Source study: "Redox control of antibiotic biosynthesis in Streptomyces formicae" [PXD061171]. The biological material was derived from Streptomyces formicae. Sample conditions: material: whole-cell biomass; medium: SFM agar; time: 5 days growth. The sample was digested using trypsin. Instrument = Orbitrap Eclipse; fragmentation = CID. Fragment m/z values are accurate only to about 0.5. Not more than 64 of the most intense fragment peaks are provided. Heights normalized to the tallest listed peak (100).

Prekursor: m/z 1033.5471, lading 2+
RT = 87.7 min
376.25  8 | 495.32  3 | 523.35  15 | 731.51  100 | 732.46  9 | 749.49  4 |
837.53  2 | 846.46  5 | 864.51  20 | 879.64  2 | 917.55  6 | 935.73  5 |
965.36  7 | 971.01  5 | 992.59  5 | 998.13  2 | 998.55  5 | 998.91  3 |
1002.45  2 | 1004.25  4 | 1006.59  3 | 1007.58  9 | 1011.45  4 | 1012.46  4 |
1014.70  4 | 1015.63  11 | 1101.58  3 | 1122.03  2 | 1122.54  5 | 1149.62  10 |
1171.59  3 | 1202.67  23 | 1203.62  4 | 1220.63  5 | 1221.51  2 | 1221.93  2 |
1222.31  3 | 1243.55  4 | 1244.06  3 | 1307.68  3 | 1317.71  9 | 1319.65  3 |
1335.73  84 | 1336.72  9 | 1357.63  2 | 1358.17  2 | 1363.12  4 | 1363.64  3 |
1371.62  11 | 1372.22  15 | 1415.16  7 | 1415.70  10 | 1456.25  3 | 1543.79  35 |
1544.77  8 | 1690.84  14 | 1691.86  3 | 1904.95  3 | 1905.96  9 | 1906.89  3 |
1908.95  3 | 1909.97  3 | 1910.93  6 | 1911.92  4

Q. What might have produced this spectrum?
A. (+304.21)-AFPEDTAIADPAAFVAR [very high]

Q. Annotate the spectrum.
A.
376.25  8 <b1> | 495.32  3 <a2> | 523.35  15 <b2> | 731.51  100 <y7> | 732.46  9 <y7 13C> | 749.49  4 <b4> |
837.53  2 <unknown> | 846.46  5 <unknown> | 864.51  20 <b5> | 879.64  2 <unknown> | 917.55  6 <y9> | 935.73  5 <unknown> |
965.36  7 <b6> | 971.01  5 <unknown> | 992.59  5 <unknown> | 998.13  2 <unknown> | 998.55  5 <unknown> | 998.91  3 <unknown> |
1002.45  2 <unknown> | 1004.25  4 <unknown> | 1006.59  3 <unknown> | 1007.58  9 <unknown> | 1011.45  4 <unknown> | 1012.46  4 <unknown> |
1014.70  4 <unknown> | 1015.63  11 <unknown> | 1101.58  3 <y11> | 1122.03  2 <unknown> | 1122.54  5 <unknown> | 1149.62  10 <b8> |
1171.59  3 <unknown> | 1202.67  23 <y12> | 1203.62  4 <y12 13C> | 1220.63  5 <b9> | 1221.51  2 <b9 13C> | 1221.93  2 <unknown> |
1222.31  3 <unknown> | 1243.55  4 <unknown> | 1244.06  3 <unknown> | 1307.68  3 <a10> | 1317.71  9 <y13> | 1319.65  3 <unknown> |
1335.73  84 <b10> | 1336.72  9 <b10 13C> | 1357.63  2 <unknown> | 1358.17  2 <unknown> | 1363.12  4 <unknown> | 1363.64  3 <unknown> |
1371.62  11 <unknown> | 1372.22  15 <unknown> | 1415.16  7 <unknown> | 1415.70  10 <b11-NH3> | 1456.25  3 <unknown> | 1543.79  35 <y15> |
1544.77  8 <y15 13C> | 1690.84  14 <y16> | 1691.86  3 <y16 13C> | 1904.95  3 <unknown> | 1905.96  9 <unknown> | 1906.89  3 <unknown> |
1908.95  3 <unknown> | 1909.97  3 <unknown> | 1910.93  6 <unknown> | 1911.92  4 <unknown>

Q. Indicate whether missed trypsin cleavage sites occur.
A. No missed sites.

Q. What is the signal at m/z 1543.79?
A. The peak at m/z 1543.79 belongs to y15, i.e. the last 15 residues (PEDTAIADPAAFVAR), charge 1+.

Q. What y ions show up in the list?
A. y7, y9, y11, y12, y13, y15 and y16.

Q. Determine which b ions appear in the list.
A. b1, b2, b4, b5, b6, b8, b9 and b10.